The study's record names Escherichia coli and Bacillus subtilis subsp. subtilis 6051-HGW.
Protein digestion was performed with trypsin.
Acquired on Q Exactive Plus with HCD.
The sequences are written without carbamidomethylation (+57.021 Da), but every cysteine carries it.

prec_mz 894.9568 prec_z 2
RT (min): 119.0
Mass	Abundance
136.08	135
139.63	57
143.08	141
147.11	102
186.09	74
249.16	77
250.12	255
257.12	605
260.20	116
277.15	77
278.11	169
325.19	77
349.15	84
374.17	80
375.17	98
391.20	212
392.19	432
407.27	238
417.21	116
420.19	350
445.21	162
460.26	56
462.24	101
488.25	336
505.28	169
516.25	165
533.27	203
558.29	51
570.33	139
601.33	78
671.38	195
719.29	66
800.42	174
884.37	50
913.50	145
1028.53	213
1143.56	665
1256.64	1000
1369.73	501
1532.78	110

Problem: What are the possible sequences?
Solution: AANYLLDDIETYFLK
Posterior probability: 99%

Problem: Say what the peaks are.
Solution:
m/z 147.11: y1+
m/z 260.20: y2+
m/z 407.27: y3+
m/z 570.33: y4+
m/z 671.38: y5+
m/z 800.42: y6+
m/z 913.50: y7+
m/z 1028.53: y8+
m/z 1143.56: y9+
m/z 1256.64: y10+
m/z 1369.73: y11+
m/z 1532.78: y12+
m/z 143.08: b2+
m/z 257.12: b3+
m/z 420.19: b4+
m/z 533.27: b5+
m/z 516.25: b5-NH3+
m/z 392.19: a4+
m/z 505.28: a5+
m/z 186.09: int. AN
m/z 249.16: int. YL-CO
m/z 250.12: int. NY-CO
m/z 277.15: int. YL
m/z 278.11: int. NY
m/z 349.15: int. ANY
m/z 391.20: int. NYL
m/z 462.24: int. ANYL
m/z 136.08: immonium Y

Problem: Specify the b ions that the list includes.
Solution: b2, b3, b4 and b5.

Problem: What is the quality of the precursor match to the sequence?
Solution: We calculate m/z 894.9564, so the error is +0.5 ppm.

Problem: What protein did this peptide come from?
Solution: Probable siderophore-binding lipoprotein YfiY (yfiY, O31567, Bacillus subtilis), residues 309 to 323.

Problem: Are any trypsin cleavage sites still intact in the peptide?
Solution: It has none.